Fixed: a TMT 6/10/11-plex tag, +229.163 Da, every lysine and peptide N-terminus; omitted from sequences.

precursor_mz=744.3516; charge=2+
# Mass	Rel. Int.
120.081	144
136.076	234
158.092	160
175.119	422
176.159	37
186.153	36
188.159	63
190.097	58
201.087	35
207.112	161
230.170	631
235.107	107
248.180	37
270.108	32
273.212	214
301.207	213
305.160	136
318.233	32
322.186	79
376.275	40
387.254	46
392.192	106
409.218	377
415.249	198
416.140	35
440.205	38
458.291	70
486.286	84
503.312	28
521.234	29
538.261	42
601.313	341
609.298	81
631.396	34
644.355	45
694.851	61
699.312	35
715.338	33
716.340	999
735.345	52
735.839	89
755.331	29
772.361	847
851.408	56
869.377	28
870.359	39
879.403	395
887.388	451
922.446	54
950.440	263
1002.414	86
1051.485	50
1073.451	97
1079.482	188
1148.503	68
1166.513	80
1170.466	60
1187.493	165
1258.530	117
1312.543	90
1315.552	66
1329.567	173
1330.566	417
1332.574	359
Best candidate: ANADDYAESFR
Match confidence: firm
Could also be: none
Modifications: only the fixed ones | Calculated monoisotopic mass: 1486.6891 Da | Mass error: -0.3 ppm | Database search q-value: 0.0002 | Protein: Tripeptidyl-peptidase 2 (TppII, Q9V6K1) | Position in protein: 1188-1198 | Precursor neutral mass: 1486.689 Da | Residues whose order the peaks leave open: none
Labelled peaks: imm F (120.081); imm Y (136.076); y1-NH3 (158.092); y1 (175.119); int(AE) (201.087); int(YA-CO) (207.112); tag ion (230.170); int(YA) (235.107); a1 (273.212); b1 (301.207); y2-NH3 (305.160); y2 (322.186); a2 (387.254); y3-NH3 (392.192); y3 (409.218); b2 (415.249); int(NADD) (416.140); a3 (458.291); b3 (486.286); y4-NH3 (521.234); y4 (538.261); b4 (601.313); y5 (609.298); b5-NH3 (699.312); b5 (716.340); precursor-H2O^2+ (735.345); precursor-NH3^2+ (735.839); y6-NH3 (755.331); y6 (772.361); a6 (851.408); y7-H2O (869.377); y7-NH3 (870.359); b6 (879.403); y7 (887.388); a7 (922.446); b7 (950.440); y8 (1002.414); a8 (1051.485); y9 (1073.451); b8 (1079.482); b9-H2O (1148.503); b9 (1166.513); y10-NH3 (1170.466); y10 (1187.493)

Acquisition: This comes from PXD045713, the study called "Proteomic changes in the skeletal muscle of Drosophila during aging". The biological material was derived from Drosophila melanogaster. Experimental condition: run type: fraction series; strain: w1118; material: thorax (skeletal muscle), male; mixed conditions: age 1 week and 8 weeks; fraction: 1. Proteolysis: trypsin. Mass spectrometer: Orbitrap Fusion. Fragmentation method: HCD.